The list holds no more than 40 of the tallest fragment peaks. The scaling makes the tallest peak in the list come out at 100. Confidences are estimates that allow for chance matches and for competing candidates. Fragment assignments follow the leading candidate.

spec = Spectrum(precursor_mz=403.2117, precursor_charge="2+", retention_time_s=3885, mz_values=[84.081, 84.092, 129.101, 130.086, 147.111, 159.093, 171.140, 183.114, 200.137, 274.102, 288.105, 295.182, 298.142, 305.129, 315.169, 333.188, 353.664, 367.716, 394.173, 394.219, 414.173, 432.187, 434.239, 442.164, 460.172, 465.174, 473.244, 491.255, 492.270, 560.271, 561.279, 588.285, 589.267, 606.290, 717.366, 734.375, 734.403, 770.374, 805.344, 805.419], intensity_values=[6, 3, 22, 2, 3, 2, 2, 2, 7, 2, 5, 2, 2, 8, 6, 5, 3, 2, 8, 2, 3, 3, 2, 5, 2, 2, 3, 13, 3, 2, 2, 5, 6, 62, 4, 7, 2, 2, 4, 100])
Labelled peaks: [(147.111, "y1 +K"), (333.188, "y2 +W"), (434.239, "y3 +T"), (491.255, "y4 +G"), (606.290, "y5 +D"), (734.375, "y6 +K"), (200.137, "b2 +AK"), (315.169, "b3 +D"), (473.244, "b5 +GT"), (129.101, "y1-H2O"), (130.086, "y1-NH3"), (588.285, "y5-H2O"), (589.267, "y5-NH3"), (717.366, "y6-NH3"), (183.114, "b2-NH3"), (298.142, "b3-NH3"), (274.102, "internal-DGT"), (84.081, "imm K-NH3"), (159.093, "imm W")]
What it could be: {"AKDGTWK": "very high"}
Modified residues: none
Chemical formula: C36H56N10O11
Theoretical neutral mass: 804.4130 Da
Precursor error: -5.2 ppm
Matched intensity: 50%
Protein: Large ribosomal subunit protein bL32 (rpmF, P56054)
Organism: Helicobacter pylori
Order not shown by the fragments: none

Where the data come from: Conditions of this sample: organism: Helicobacter pylori. Cleaved with trypsin.